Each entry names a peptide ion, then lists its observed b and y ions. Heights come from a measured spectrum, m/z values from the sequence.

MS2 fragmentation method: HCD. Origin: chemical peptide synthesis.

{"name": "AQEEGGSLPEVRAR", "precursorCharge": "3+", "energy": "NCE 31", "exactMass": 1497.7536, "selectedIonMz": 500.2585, "msms": [
  {"moz": 175.119, "rel_int": 0.03, "annotation": "y1+"},
  {"moz": 200.103, "rel_int": 0.20, "annotation": "b2+"},
  {"moz": 251.166, "rel_int": 0.03, "annotation": "y4++"},
  {"moz": 329.146, "rel_int": 0.04, "annotation": "b3+"},
  {"moz": 364.214, "rel_int": 0.08, "annotation": "y6++"},
  {"moz": 420.756, "rel_int": 0.03, "annotation": "y7++"},
  {"moz": 464.272, "rel_int": 0.04, "annotation": "y8++"},
  {"moz": 492.783, "rel_int": 0.08, "annotation": "y9++"},
  {"moz": 501.326, "rel_int": 0.03, "annotation": "y4+"},
  {"moz": 521.294, "rel_int": 0.42, "annotation": "y10++"},
  {"moz": 585.815, "rel_int": 0.36, "annotation": "y11++"},
  {"moz": 650.336, "rel_int": 1.00, "annotation": "y12++"},
  {"moz": 727.421, "rel_int": 0.05, "annotation": "y6+"}
]}

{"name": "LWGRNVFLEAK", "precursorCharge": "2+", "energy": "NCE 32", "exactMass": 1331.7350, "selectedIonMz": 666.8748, "msms": [
  {"moz": 147.113, "rel_int": 0.51, "annotation": "y1+"},
  {"moz": 218.150, "rel_int": 0.93, "annotation": "y2+"},
  {"moz": 300.171, "rel_int": 0.09, "annotation": "b2+"},
  {"moz": 314.172, "rel_int": 0.02, "annotation": "b5++"},
  {"moz": 347.193, "rel_int": 0.18, "annotation": "y3+"},
  {"moz": 363.706, "rel_int": 0.04, "annotation": "b6++"},
  {"moz": 437.240, "rel_int": 0.11, "annotation": "b7++"},
  {"moz": 460.277, "rel_int": 0.13, "annotation": "y4+"},
  {"moz": 493.782, "rel_int": 0.04, "annotation": "b8++"},
  {"moz": 513.293, "rel_int": 0.07, "annotation": "b4+"},
  {"moz": 517.293, "rel_int": 0.04, "annotation": "y9++"},
  {"moz": 558.303, "rel_int": 0.07, "annotation": "b9++"},
  {"moz": 593.822, "rel_int": 0.02, "annotation": "b10++"},
  {"moz": 607.345, "rel_int": 0.09, "annotation": "y5+"},
  {"moz": 610.333, "rel_int": 0.13, "annotation": "y10++"},
  {"moz": 627.336, "rel_int": 0.07, "annotation": "b5+"},
  {"moz": 726.405, "rel_int": 0.20, "annotation": "b6+"},
  {"moz": 820.456, "rel_int": 0.02, "annotation": "y7+"},
  {"moz": 873.473, "rel_int": 0.51, "annotation": "b7+"},
  {"moz": 986.557, "rel_int": 0.44, "annotation": "b8+"},
  {"moz": 1033.579, "rel_int": 0.16, "annotation": "y9+"},
  {"moz": 1115.600, "rel_int": 1.00, "annotation": "b9+"},
  {"moz": 1186.637, "rel_int": 0.29, "annotation": "b10+"},
  {"moz": 1219.658, "rel_int": 0.04, "annotation": "y10+"}
]}

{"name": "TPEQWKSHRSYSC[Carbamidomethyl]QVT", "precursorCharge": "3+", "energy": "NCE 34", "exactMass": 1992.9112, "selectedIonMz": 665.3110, "msms": [
  {"moz": 110.071, "rel_int": 0.05, "annotation": "imm. H"},
  {"moz": 120.066, "rel_int": 0.83, "annotation": "y1+"},
  {"moz": 199.108, "rel_int": 0.46, "annotation": "b2+"},
  {"moz": 219.134, "rel_int": 0.30, "annotation": "y2+"},
  {"moz": 328.150, "rel_int": 0.17, "annotation": "b3+"},
  {"moz": 456.209, "rel_int": 0.35, "annotation": "b4+"},
  {"moz": 575.791, "rel_int": 0.05, "annotation": "b9++"},
  {"moz": 642.288, "rel_int": 0.15, "annotation": "b5+"},
  {"moz": 700.839, "rel_int": 0.19, "annotation": "b11++"},
  {"moz": 744.355, "rel_int": 0.26, "annotation": "b12++"},
  {"moz": 769.862, "rel_int": 0.24, "annotation": "y12++"},
  {"moz": 770.383, "rel_int": 0.24, "annotation": "b6+"},
  {"moz": 824.370, "rel_int": 0.64, "annotation": "b13++"},
  {"moz": 833.891, "rel_int": 0.17, "annotation": "y13++"},
  {"moz": 857.415, "rel_int": 0.05, "annotation": "b7+"},
  {"moz": 888.400, "rel_int": 1.00, "annotation": "b14++"},
  {"moz": 937.934, "rel_int": 0.08, "annotation": "b15++"},
  {"moz": 1150.575, "rel_int": 0.04, "annotation": "b9+"}
]}

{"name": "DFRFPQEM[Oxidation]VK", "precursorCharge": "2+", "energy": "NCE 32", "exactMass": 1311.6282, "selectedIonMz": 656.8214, "msms": [
  {"moz": 147.113, "rel_int": 0.46, "annotation": "y1+"},
  {"moz": 246.181, "rel_int": 0.26, "annotation": "y2+"},
  {"moz": 263.103, "rel_int": 0.06, "annotation": "b2+"},
  {"moz": 332.166, "rel_int": 0.02, "annotation": "b5++"},
  {"moz": 393.217, "rel_int": 0.11, "annotation": "y3+"},
  {"moz": 396.195, "rel_int": 0.07, "annotation": "b6++"},
  {"moz": 419.204, "rel_int": 0.20, "annotation": "b3+"},
  {"moz": 447.723, "rel_int": 0.01, "annotation": "y7++"},
  {"moz": 460.717, "rel_int": 0.26, "annotation": "b7++"},
  {"moz": 522.259, "rel_int": 0.06, "annotation": "y4+"},
  {"moz": 525.774, "rel_int": 0.02, "annotation": "y8++"},
  {"moz": 534.234, "rel_int": 0.12, "annotation": "b8++"},
  {"moz": 566.272, "rel_int": 0.21, "annotation": "b4+"},
  {"moz": 599.308, "rel_int": 1.00, "annotation": "y9++"},
  {"moz": 650.318, "rel_int": 0.01, "annotation": "y5+"},
  {"moz": 663.325, "rel_int": 0.02, "annotation": "b5+"},
  {"moz": 747.371, "rel_int": 0.12, "annotation": "y6+"},
  {"moz": 791.383, "rel_int": 0.20, "annotation": "b6+"},
  {"moz": 894.439, "rel_int": 0.08, "annotation": "y7+"},
  {"moz": 920.426, "rel_int": 0.34, "annotation": "b7+"},
  {"moz": 1067.462, "rel_int": 0.17, "annotation": "b8+"},
  {"moz": 1166.530, "rel_int": 0.08, "annotation": "b9+"}
]}

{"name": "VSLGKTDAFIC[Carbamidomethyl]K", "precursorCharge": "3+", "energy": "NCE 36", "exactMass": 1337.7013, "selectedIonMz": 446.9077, "msms": [
  {"moz": 147.113, "rel_int": 0.16, "annotation": "y1+"},
  {"moz": 187.108, "rel_int": 0.14, "annotation": "b2+"},
  {"moz": 307.143, "rel_int": 1.00, "annotation": "y2+"},
  {"moz": 420.228, "rel_int": 0.23, "annotation": "y3+"},
  {"moz": 491.755, "rel_int": 0.02, "annotation": "y8++"},
  {"moz": 520.266, "rel_int": 0.11, "annotation": "y9++"},
  {"moz": 567.296, "rel_int": 0.14, "annotation": "y4+"},
  {"moz": 576.808, "rel_int": 0.02, "annotation": "y10++"},
  {"moz": 638.333, "rel_int": 0.18, "annotation": "y5+"},
  {"moz": 753.360, "rel_int": 0.16, "annotation": "y6+"},
  {"moz": 854.408, "rel_int": 0.41, "annotation": "y7+"},
  {"moz": 1039.524, "rel_int": 0.15, "annotation": "y9+"}
]}

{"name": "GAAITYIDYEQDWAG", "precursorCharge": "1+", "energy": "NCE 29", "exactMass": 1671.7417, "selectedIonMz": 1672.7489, "msms": [
  {"moz": 414.235, "rel_int": 0.28, "annotation": "b5+"},
  {"moz": 577.298, "rel_int": 1.00, "annotation": "b6+"},
  {"moz": 690.382, "rel_int": 0.48, "annotation": "b7+"},
  {"moz": 805.409, "rel_int": 0.47, "annotation": "b8+"},
  {"moz": 968.472, "rel_int": 0.40, "annotation": "b9+"},
  {"moz": 1097.515, "rel_int": 0.28, "annotation": "b10+"},
  {"moz": 1225.573, "rel_int": 0.26, "annotation": "b11+"},
  {"moz": 1340.600, "rel_int": 0.32, "annotation": "b12+"},
  {"moz": 1597.717, "rel_int": 0.22, "annotation": "b14+"}
]}